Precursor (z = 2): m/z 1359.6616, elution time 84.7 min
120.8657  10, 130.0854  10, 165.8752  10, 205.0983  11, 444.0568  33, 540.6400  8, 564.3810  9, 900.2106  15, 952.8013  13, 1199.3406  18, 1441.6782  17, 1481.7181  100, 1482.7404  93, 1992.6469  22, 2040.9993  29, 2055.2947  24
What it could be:
#1 GFESVSAEISMVPATYMSLEAETIR [tentative, 60%]
Ion assignments:
mz,ion
205.0983,b2
1481.7181,y13
2040.9993,y18

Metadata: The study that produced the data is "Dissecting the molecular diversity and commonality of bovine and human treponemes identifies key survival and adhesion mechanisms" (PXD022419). Conditions of this sample: material: cell pellet. Digestion enzyme: trypsin. The experiment used Q Exactive as its mass spectrometer.